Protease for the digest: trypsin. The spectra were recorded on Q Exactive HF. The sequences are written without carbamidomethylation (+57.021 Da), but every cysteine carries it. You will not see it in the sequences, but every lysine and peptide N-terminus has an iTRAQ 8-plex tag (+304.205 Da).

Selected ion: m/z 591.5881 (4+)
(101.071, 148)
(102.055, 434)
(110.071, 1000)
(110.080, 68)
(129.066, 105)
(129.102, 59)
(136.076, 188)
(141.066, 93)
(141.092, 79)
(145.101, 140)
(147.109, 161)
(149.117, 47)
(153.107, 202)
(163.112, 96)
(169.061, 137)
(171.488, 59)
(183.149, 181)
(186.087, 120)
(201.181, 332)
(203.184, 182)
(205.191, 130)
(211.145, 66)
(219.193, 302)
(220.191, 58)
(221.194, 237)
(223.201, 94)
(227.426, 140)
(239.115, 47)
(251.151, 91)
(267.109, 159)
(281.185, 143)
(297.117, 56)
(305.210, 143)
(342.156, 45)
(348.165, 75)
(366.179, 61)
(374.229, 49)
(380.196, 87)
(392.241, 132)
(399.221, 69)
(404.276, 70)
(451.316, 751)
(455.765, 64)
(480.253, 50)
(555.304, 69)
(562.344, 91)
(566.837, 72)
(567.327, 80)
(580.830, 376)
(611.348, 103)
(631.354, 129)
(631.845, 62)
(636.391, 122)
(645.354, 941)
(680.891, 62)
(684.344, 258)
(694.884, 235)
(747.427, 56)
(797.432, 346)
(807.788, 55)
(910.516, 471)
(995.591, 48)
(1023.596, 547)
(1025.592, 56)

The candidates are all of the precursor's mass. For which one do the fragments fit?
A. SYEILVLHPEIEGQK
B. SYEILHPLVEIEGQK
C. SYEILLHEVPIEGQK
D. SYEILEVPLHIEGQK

Choice C, SYEILLHEVPIEGQK.

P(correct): 0.99
Peak annotations: {"451.316": "y1+", "636.391": "y3+", "392.241": "b1+", "555.304": "b2+", "684.344": "b3+", "797.432": "b4+", "910.516": "b5+", "1023.596": "b6+", "580.830": "b7++", "645.354": "b8++", "694.884": "b9++", "562.344": "y2-NH3+", "747.427": "y4-H2O+", "183.149": "int(PI-CO)", "186.087": "int(GQ)", "211.145": "int(PI)", "251.151": "int(LH)", "267.109": "int(HE)", "101.071": "immonium Q", "102.055": "immonium E", "110.071": "immonium H", "136.076": "immonium Y", "305.210": "whole tag"}